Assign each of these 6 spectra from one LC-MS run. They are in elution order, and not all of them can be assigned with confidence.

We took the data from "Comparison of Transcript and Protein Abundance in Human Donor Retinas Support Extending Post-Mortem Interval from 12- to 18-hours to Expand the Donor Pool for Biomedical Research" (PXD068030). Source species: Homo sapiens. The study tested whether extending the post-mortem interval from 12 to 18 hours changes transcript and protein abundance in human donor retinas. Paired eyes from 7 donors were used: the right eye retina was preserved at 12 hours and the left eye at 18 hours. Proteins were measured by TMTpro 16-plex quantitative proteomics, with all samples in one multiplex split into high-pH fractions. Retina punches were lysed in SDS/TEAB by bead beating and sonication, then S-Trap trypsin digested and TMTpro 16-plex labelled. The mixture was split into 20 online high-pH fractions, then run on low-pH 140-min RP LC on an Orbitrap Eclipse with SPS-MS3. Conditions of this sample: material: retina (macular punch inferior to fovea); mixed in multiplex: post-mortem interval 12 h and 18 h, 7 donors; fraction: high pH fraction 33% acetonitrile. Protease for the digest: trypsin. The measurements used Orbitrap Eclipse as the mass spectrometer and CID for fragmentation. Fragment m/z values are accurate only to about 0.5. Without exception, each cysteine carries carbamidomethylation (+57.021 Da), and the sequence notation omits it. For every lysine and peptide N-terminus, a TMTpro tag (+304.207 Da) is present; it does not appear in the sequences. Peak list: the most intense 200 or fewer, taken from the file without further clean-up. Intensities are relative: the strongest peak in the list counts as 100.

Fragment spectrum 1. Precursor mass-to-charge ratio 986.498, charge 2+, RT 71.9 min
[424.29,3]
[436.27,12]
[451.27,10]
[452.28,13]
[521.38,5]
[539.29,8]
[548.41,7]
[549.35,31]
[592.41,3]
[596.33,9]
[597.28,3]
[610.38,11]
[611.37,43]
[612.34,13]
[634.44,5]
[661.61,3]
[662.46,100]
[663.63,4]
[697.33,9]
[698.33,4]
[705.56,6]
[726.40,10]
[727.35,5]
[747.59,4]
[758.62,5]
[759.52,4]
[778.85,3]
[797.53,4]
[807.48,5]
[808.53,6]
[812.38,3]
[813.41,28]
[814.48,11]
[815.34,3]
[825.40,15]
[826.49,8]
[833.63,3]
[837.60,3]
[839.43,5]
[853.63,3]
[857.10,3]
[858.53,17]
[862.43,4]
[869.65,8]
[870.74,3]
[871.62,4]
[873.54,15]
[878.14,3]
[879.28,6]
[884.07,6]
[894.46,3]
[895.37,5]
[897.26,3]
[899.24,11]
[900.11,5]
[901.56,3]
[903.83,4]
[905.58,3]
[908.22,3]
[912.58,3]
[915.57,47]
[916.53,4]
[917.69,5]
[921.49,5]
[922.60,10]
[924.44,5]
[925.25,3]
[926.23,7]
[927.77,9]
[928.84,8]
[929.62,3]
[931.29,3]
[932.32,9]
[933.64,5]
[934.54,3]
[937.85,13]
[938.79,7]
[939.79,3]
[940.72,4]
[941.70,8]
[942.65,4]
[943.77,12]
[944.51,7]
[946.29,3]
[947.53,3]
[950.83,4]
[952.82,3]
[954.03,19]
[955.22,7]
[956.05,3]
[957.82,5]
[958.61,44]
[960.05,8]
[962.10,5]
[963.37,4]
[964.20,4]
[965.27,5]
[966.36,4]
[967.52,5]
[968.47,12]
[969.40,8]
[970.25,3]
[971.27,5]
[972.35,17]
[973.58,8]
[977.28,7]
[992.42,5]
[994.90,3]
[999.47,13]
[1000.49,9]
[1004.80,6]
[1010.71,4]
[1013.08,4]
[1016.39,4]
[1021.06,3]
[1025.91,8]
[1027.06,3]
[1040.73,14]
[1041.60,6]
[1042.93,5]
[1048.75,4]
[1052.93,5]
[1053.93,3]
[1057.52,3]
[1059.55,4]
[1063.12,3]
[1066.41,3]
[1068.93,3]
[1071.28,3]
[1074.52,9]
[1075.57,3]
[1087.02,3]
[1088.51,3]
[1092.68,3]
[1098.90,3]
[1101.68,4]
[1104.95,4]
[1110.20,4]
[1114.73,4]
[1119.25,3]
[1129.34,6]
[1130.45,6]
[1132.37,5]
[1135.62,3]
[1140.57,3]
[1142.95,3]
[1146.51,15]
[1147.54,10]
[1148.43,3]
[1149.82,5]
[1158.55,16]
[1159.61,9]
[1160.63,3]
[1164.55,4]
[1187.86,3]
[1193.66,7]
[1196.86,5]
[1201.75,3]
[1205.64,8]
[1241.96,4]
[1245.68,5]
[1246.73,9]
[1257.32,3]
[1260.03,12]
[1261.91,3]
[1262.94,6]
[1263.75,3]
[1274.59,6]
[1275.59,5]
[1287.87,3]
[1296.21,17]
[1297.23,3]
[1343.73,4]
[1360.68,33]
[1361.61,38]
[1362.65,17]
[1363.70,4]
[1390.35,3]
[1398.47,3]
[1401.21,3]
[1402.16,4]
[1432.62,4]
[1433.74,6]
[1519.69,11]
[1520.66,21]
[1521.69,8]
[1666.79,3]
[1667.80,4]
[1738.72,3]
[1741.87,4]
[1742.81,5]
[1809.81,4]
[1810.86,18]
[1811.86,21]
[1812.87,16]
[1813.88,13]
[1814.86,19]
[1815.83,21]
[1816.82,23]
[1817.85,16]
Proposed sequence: FSASQFWSDCK as its M+1 isotope (prob. 0.98)
Elemental formula: C77[13C]14H133N17[15N]4O25S
Backbone bonds with an ion: 10 of 10
Annotation: {"451.27": "y1 +K", "611.37": "y2 +C", "726.40": "y3 +D", "813.41": "y4 +S", "999.47": "y5 +W", "1146.51": "y6 +F", "1274.59": "y7 +Q", "1361.61": "y8 +S", "1432.62": "y9 +A", "1519.69": "y10 +S", "452.28": "b1 +F", "539.29": "b2 +S", "610.38": "b3 +A", "697.33": "b4 +S", "825.40": "b5 +Q", "972.35": "b6 +F", "1158.55": "b7 +W", "1245.68": "b8 +S", "1360.68": "b9 +D", "1520.66": "b10 +C", "807.48": "b5-H2O", "1140.57": "b7-H2O", "424.29": "a1", "612.34": "y2 isotope", "698.33": "b4 isotope", "727.35": "y3 isotope", "814.48": "y4 isotope", "826.49": "b5 isotope", "1000.49": "y5 isotope", "1147.54": "y6 isotope", "1159.61": "b7 isotope", "1275.59": "y7 isotope", "1362.65": "y8 isotope", "1521.69": "b10 isotope"}

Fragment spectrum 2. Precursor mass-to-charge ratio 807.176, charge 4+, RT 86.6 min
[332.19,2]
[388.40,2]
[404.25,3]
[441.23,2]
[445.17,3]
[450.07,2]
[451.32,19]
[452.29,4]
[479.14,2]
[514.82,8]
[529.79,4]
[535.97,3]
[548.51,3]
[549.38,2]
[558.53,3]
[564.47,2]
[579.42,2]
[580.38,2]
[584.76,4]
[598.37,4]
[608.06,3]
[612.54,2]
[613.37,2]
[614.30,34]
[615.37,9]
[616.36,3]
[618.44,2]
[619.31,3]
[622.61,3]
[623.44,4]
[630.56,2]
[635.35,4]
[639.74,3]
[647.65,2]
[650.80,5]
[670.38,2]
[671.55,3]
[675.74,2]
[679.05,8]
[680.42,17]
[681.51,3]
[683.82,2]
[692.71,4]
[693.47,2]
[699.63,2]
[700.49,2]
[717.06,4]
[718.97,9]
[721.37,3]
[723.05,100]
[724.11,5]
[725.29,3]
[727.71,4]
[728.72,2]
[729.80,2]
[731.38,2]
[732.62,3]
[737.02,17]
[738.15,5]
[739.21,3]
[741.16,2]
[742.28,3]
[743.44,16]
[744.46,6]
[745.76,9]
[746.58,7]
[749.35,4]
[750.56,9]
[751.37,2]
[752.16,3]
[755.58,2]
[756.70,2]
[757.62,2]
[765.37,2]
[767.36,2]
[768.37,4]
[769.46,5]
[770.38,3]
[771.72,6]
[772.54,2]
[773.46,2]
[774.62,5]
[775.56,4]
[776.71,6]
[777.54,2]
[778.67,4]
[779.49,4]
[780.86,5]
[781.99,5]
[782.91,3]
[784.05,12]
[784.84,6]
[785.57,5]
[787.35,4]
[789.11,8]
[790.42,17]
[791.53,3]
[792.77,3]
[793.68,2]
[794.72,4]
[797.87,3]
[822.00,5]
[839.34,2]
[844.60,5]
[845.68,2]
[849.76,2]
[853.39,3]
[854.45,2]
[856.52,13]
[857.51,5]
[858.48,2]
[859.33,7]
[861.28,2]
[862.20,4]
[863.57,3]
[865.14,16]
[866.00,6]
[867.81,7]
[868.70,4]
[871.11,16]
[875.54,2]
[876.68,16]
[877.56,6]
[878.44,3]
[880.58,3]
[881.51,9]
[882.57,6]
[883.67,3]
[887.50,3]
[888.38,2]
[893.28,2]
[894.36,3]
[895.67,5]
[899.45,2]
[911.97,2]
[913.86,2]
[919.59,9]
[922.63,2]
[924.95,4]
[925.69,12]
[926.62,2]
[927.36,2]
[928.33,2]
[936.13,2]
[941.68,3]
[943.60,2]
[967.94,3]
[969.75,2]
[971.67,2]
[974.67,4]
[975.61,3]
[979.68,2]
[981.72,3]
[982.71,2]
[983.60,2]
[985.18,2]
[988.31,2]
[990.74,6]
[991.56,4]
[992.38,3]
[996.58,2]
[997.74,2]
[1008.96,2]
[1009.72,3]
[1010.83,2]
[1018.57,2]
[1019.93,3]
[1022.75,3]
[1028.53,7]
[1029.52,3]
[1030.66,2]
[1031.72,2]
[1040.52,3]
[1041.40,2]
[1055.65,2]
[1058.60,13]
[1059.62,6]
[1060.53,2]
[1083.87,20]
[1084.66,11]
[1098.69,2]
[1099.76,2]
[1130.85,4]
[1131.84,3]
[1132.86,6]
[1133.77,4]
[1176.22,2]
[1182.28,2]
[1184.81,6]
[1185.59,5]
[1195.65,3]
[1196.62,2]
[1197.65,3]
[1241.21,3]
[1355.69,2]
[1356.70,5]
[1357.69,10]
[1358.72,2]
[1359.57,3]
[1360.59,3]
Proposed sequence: VTNMMFSEDLFNKN(deam)SLEYK as its M+2 isotope (prob. 0.55) / VTNMMFSEDLFN(deam)KNSLEYK as its M+2 isotope (prob. 0.35)
Annotation for the first candidate: {"451.32": "y1 +K", "614.30": "y2 +Y", "743.44": "y3 +E", "856.52": "y4 +L", "943.60": "y5 +S", "1058.60": "y6 +N(deam)", "876.68": "y9++ +FNK", "404.25": "b1 +V", "750.56": "b4 +TNM", "881.51": "b5 +M", "1028.53": "b6 +F", "680.42": "b9++ +SED", "737.02": "b10++ +L", "1083.87": "b13++ +FNK", "723.05": "b13+++", "452.29": "y1 isotope", "615.37": "y2 isotope", "744.46": "y3 isotope", "751.37": "b4 isotope", "857.51": "y4 isotope", "882.57": "b5 isotope", "1029.52": "b6 isotope", "1059.62": "y6 isotope"}

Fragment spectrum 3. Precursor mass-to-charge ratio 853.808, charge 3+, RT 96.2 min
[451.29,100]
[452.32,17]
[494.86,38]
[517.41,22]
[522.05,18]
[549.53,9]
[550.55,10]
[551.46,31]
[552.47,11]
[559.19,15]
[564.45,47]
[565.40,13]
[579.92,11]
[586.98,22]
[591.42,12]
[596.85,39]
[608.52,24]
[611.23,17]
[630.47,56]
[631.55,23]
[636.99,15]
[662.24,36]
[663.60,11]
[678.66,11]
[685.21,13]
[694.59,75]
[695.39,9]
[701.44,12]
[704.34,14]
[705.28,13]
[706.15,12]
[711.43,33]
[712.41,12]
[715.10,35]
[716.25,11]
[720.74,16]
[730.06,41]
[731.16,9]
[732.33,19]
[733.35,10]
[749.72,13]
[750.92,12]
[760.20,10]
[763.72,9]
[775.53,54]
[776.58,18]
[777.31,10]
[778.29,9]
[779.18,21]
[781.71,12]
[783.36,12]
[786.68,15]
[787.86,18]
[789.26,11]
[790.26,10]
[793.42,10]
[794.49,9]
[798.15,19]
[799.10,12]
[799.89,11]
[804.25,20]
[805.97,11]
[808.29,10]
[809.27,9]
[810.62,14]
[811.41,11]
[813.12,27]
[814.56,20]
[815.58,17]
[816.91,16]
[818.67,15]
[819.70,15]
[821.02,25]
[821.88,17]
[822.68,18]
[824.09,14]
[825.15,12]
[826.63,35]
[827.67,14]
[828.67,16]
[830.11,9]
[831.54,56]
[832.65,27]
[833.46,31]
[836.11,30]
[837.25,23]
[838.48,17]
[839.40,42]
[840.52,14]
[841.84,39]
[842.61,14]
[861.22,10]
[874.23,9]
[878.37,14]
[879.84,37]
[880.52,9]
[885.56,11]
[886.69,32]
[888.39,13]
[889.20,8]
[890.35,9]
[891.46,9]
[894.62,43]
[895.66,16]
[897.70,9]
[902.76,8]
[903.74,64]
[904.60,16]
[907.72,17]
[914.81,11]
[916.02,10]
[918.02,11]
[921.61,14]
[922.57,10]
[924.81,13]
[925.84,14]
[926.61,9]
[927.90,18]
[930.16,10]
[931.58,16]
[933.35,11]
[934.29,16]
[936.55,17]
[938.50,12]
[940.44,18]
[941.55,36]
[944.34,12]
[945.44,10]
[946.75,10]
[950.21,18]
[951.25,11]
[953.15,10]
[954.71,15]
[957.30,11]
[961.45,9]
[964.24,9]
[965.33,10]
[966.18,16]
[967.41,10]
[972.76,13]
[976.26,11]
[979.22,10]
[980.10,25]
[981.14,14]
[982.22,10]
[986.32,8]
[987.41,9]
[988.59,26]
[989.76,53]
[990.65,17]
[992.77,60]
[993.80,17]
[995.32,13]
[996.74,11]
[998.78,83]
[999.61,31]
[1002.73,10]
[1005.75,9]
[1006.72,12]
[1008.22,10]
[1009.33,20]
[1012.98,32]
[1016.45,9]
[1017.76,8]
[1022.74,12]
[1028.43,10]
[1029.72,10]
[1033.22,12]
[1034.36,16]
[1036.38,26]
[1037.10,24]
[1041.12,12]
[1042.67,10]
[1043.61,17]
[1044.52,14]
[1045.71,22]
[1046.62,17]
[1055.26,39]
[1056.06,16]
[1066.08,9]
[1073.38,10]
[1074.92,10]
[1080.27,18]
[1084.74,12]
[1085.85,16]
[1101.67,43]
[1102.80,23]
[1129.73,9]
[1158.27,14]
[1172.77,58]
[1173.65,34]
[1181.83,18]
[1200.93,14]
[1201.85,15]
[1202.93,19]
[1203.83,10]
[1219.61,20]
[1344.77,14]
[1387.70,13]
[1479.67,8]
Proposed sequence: VILPNFLAN(deam)GGDGFQM(ox)IK (prob. 0.95)
Elemental formula: C105[13C]14H189N23[15N]4O32S
Backbone bonds with an ion: 13 of 17
Annotation: {"451.29": "y1 +K", "564.45": "y2 +I", "711.43": "y3 +M(ox)", "839.40": "y4 +Q", "1043.61": "y6 +GF", "636.99": "y9++ +GGD", "1387.70": "y10 +N(deam)", "694.59": "y10++", "730.06": "y11++ +A", "517.41": "b2 +VI", "630.47": "b3 +L", "988.59": "b6 +PNF", "1101.67": "b7 +L", "1172.77": "b8 +A", "1344.77": "b10 +N(deam)G", "701.44": "b11++ +G", "998.78": "b16++", "1055.26": "b17++ +I", "989.76": "b16-H2O++", "452.32": "y1 isotope", "565.40": "y2 isotope", "631.55": "b3 isotope", "712.41": "y3 isotope", "840.52": "y4 isotope", "1044.52": "y6 isotope", "1102.80": "b7 isotope", "1173.65": "b8 isotope"}

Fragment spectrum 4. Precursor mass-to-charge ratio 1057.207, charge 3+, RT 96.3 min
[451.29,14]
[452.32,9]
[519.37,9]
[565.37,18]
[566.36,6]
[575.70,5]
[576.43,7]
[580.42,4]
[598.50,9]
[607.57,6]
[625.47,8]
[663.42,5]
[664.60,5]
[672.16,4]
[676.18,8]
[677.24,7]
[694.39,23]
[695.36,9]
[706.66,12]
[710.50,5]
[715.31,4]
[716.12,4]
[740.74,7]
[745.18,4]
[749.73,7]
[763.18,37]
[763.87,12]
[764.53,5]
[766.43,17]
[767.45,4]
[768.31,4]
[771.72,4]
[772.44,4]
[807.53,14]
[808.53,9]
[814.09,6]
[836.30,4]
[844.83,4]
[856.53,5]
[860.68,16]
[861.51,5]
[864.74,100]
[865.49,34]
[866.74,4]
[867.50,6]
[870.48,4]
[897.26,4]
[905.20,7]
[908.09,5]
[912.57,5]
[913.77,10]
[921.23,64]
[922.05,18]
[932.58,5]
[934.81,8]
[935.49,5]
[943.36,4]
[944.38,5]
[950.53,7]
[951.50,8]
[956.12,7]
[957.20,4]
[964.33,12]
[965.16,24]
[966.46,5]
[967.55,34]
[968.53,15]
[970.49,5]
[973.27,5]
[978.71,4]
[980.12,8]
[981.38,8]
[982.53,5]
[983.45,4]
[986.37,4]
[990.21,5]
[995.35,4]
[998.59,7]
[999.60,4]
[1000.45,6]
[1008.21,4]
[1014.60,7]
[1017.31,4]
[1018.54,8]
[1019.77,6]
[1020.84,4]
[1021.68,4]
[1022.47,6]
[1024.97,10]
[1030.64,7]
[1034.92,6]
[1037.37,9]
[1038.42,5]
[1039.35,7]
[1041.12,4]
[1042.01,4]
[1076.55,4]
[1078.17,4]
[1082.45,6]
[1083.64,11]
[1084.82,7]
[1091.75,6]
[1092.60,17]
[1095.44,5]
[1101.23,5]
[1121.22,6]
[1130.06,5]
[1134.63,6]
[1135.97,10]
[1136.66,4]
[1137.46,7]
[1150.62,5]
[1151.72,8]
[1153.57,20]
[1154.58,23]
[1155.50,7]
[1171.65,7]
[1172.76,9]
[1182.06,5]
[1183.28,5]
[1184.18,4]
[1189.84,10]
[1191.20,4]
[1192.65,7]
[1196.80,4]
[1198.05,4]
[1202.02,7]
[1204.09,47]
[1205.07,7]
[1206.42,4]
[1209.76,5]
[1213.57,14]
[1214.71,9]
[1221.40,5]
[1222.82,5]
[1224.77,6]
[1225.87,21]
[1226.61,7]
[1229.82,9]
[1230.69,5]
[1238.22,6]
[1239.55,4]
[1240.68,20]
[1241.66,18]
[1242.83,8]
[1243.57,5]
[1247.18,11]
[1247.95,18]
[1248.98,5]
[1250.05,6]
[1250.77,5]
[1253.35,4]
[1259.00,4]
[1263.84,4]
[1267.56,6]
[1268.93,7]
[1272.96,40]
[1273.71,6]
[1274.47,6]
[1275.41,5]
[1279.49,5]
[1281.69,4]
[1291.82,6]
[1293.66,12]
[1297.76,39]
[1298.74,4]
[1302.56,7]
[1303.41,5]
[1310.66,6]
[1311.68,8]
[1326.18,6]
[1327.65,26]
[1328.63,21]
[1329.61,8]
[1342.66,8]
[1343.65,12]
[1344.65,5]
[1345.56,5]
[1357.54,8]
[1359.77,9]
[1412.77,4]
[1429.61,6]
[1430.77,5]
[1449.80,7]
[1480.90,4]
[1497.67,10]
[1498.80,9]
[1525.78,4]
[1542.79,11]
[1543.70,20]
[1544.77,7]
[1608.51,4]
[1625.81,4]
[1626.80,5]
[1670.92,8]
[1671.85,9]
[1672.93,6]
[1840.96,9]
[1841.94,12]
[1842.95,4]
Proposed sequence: FQSVTNTMESIQGLSSWCIENK as its M+2 isotope (prob. 0.50) / FQSVTN(deam)TMESIQGLSSWCIENK as its M+1 isotope (prob. 0.30) / FQSVTNTMESIQ(deam)GLSSWCIENK as its M+1 isotope (prob. 0.15)
A deamidated peptide is hard to tell from a heavier isotope of the unmodified one.
Annotation for the first candidate: {"451.29": "y1 +K", "565.37": "y2 +N", "694.39": "y3 +E", "807.53": "y4 +I", "967.55": "y5 +C", "1153.57": "y6 +W", "1240.68": "y7 +S", "1327.65": "y8 +S", "1497.67": "y10 +GL", "1625.81": "y11 +Q", "913.77": "y13++ +SI", "580.42": "b2 +FQ", "766.43": "b4 +SV", "867.50": "b5 +T", "1213.57": "b8 +NTM", "1342.66": "b9 +E", "1429.61": "b10 +S", "1542.79": "b11 +I", "1670.92": "b12 +Q", "864.74": "b13++ +G", "1840.96": "b14 +L", "921.23": "b14++", "763.18": "b11-H2O++", "566.36": "y2 isotope", "695.36": "y3 isotope", "767.45": "b4 isotope", "808.53": "y4 isotope", "968.53": "y5 isotope", "1214.71": "b8 isotope", "1241.66": "y7 isotope", "1328.63": "y8 isotope", "1430.77": "b10 isotope", "1498.80": "y10 isotope", "1626.80": "y11 isotope", "1671.85": "b12 isotope", "1841.94": "b14 isotope"}

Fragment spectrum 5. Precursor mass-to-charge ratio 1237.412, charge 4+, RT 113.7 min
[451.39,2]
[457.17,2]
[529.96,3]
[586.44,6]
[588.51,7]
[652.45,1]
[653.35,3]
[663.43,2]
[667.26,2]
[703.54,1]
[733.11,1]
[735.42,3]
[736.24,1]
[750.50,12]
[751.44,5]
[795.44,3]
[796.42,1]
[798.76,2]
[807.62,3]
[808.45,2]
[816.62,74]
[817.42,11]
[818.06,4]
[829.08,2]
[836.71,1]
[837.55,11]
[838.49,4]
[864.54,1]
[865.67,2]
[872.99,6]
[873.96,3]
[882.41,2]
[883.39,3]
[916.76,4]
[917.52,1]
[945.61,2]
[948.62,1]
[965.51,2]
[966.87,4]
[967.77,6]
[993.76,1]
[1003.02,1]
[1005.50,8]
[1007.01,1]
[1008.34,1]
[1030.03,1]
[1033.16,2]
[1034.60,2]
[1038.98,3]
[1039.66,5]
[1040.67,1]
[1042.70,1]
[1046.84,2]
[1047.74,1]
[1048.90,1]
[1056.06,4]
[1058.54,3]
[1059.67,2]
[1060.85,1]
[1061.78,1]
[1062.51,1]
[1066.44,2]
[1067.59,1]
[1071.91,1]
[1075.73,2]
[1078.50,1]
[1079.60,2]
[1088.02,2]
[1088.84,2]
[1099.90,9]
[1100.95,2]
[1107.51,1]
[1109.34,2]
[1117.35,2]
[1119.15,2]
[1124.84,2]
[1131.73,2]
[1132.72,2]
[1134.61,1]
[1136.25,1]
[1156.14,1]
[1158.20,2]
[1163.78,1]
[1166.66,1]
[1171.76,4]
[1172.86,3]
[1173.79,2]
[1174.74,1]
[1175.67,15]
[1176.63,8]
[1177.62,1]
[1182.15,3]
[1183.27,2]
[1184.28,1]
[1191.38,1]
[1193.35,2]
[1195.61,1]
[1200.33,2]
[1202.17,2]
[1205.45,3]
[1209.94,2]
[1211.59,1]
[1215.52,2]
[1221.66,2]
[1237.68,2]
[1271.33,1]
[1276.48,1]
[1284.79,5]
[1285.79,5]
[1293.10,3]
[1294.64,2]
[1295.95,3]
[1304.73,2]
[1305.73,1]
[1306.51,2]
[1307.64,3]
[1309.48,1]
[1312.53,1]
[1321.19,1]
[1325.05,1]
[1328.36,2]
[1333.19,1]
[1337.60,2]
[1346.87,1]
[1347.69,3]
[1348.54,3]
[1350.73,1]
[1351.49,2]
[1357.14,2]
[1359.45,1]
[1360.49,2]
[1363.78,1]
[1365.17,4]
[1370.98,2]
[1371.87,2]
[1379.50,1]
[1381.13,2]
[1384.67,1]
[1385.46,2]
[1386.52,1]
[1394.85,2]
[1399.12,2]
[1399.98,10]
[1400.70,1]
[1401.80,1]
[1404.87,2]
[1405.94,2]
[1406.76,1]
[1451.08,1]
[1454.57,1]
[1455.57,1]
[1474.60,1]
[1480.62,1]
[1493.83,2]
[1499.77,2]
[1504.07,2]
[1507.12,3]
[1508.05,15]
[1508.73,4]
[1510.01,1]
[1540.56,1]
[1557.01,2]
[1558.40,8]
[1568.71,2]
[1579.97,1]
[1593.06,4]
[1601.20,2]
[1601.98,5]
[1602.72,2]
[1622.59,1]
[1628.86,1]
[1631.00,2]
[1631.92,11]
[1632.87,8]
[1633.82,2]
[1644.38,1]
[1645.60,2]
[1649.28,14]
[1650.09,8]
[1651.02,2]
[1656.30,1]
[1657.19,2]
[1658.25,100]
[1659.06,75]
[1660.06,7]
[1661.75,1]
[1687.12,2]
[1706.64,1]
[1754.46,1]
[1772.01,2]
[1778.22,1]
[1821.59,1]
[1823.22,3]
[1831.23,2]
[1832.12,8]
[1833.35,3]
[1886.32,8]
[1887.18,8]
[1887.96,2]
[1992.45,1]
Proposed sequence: EGPFPLILLPQFGGYWIEGTNHEITSIPETEPLQSPTTK as its M+1 isotope (prob. 0.75) / EGPFPLILLPQFGGYWIEGTN(deam)HEITSIPETEPLQSPTTK (prob. 0.10)
A deamidated peptide is hard to tell from a heavier isotope of the unmodified one.
Annotation for the first candidate: {"451.39": "y1 +K", "750.50": "y4 +PTT", "837.55": "y5 +S", "1175.67": "y8 +PLQ", "1631.92": "y12", "816.62": "y12++", "872.99": "y13++ +I", "1832.12": "y14 +S", "1357.14": "y22++", "1645.60": "y27++", "735.42": "b4", "1171.76": "b8", "1284.79": "b9 +L", "1658.25": "b27++", "1649.28": "b27-H2O++ or b27-NH3++", "736.24": "b4 isotope", "751.44": "y4 isotope", "838.49": "y5 isotope", "1172.86": "b8 isotope", "1176.63": "y8 isotope", "1285.79": "b9 isotope", "1632.87": "y12 isotope"}

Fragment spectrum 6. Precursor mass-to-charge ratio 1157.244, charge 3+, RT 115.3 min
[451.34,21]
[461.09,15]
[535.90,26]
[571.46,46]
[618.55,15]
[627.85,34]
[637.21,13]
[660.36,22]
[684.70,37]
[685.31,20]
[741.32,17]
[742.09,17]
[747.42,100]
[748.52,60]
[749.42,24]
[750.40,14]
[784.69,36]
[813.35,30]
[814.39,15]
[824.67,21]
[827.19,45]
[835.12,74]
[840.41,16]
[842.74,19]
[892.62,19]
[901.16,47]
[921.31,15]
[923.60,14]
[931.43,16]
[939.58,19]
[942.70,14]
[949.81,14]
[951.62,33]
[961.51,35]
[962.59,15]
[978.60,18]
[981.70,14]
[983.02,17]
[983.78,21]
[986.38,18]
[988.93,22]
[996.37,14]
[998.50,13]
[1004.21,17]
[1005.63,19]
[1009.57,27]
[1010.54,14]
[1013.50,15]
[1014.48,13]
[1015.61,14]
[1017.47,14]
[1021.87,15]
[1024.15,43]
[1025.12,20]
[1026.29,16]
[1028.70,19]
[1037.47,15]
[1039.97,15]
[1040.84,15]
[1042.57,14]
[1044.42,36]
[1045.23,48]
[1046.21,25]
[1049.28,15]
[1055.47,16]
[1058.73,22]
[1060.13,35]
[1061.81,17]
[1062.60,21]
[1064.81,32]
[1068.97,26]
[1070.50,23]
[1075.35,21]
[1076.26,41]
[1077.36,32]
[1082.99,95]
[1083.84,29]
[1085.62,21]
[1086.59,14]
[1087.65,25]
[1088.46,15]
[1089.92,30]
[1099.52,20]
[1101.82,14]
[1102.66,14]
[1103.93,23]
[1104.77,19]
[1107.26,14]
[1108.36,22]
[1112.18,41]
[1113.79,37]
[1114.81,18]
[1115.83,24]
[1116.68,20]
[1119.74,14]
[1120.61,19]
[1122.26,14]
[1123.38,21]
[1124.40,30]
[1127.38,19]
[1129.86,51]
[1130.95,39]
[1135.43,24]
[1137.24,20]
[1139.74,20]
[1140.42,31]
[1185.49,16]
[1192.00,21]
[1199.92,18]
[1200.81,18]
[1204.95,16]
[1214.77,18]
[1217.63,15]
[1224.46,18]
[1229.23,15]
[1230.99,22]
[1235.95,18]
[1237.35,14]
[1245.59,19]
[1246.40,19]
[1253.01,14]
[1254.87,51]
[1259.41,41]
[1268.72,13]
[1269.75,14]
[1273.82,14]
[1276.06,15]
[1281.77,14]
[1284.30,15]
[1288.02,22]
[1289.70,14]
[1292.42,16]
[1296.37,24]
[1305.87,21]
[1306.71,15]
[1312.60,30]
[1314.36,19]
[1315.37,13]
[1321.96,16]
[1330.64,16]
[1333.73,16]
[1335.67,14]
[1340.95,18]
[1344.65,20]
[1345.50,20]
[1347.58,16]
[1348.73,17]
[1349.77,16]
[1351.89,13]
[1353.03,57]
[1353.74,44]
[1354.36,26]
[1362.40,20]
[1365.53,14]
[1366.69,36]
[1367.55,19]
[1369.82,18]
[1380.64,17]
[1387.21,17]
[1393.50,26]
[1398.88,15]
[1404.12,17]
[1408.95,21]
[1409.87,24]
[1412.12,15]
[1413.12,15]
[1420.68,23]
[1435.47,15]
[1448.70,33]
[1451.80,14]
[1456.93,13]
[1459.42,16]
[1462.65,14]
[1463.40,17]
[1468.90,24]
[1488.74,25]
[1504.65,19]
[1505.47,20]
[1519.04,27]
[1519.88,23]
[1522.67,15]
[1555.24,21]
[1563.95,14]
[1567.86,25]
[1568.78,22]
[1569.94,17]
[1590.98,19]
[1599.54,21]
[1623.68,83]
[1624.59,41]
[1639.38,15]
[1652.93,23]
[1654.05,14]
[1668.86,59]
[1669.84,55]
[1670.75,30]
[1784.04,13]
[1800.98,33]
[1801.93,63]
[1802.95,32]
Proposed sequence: M(ox)GMEAVMALLEATPDTPACVVTLSGNQSVR as its M+1 isotope (prob. 0.40) / MGM(ox)EAVMALLEATPDTPACVVTLSGNQSVR as its M+1 isotope (prob. 0.30) / MGMEAVM(ox)ALLEATPDTPACVVTLSGNQSVR as its M+1 isotope (prob. 0.20)
Same sequence; the site is what is uncertain.
Annotation for the first candidate: {"660.36": "y6", "747.42": "y7 +S", "961.51": "y9 +TL", "1800.98": "y17", "901.16": "y17++", "951.62": "y18++ +T", "1108.36": "y21++ +LEA", "840.41": "b5", "939.58": "b6 +V", "1070.50": "b7 +M", "1567.86": "b12", "1668.86": "b13 +T", "1254.87": "b21++", "748.52": "y7 isotope", "962.59": "y9 isotope", "1568.78": "b12 isotope", "1669.84": "b13 isotope"}